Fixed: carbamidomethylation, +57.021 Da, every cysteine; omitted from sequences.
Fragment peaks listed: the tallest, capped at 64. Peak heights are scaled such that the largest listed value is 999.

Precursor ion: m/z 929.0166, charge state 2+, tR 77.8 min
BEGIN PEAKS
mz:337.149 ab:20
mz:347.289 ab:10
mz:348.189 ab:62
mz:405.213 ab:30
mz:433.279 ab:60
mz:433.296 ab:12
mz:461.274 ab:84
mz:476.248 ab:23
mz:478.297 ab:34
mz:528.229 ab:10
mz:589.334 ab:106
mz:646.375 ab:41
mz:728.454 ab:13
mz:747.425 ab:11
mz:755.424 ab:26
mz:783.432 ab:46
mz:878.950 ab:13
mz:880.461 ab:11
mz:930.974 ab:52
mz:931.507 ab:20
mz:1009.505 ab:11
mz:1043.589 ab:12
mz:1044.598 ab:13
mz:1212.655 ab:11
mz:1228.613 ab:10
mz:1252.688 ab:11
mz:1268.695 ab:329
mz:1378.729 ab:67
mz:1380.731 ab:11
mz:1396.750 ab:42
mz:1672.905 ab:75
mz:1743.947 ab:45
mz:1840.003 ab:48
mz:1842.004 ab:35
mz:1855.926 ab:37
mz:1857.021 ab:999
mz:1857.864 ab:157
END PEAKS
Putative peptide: LAYLQPQLFHGLSELK
Estimated confidence: firm, 99%
Close rivals: nothing close
Molecular formula: C88H137N21O23
Monoisotopic mass: 1856.0196 Da
Mass error: -0.5 ppm
Matched intensity: 79%
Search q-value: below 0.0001
Measured neutral mass: 1856.019 Da
Fragment assignments: {"y6": 646.38, "y7": 783.43, "y9": 1043.59, "y12": 1396.75, "y13^2+": 755.42, "y14": 1672.91, "y15": 1743.95, "b3": 348.19, "b4": 461.27, "b5": 589.33, "b11": 1268.70, "y12-H2O": 1378.73, "a4": 433.28, "p": 1857.02, "internal-YLQ": 405.21, "internal-AYLQ": 476.25, "y9 isotope": 1044.60}

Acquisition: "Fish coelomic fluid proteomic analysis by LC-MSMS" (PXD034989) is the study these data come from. Protease used: trypsin. Spectrometer: timsTOF Pro.